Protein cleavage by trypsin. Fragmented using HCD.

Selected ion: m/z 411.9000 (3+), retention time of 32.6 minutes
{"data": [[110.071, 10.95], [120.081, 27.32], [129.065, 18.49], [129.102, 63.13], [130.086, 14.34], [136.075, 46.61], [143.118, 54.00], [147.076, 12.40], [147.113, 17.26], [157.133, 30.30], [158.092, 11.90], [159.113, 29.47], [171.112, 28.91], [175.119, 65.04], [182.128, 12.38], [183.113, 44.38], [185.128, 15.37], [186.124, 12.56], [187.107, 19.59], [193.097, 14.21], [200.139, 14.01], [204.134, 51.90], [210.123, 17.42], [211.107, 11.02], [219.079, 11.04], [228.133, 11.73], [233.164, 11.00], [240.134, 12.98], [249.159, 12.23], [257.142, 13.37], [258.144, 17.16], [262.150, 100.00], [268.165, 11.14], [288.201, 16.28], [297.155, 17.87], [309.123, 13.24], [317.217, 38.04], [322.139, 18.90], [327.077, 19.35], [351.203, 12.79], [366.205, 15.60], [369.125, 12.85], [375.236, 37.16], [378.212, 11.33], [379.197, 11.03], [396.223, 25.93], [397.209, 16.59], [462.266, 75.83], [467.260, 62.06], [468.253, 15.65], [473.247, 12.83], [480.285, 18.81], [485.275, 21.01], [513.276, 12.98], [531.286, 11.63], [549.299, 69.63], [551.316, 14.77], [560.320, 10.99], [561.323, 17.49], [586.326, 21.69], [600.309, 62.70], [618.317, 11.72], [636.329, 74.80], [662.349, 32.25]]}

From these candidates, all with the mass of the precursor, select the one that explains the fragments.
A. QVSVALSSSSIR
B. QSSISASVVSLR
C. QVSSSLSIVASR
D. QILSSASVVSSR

Candidate A, QVSVALSSSSIR.

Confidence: 0.90
Ion assignments: 175.12: y1 +R, 288.20: y2 +I, 375.24: y3 +S, 462.27: y4 +S, 549.30: y5 +S, 636.33: y6 +S, 228.13: b2 +QV, 485.28: b5 +SVA, 158.09: y1-NH3, 531.29: y5-H2O, 618.32: y6-H2O, 366.21: y7-H2O++, 210.12: b2-H2O, 211.11: b2-NH3, 297.16: b3-H2O, 396.22: b4-H2O, 397.21: b4-NH3, 467.26: b5-H2O, 200.14: a2, 240.13: int SVA-H2O, 258.14: int SVA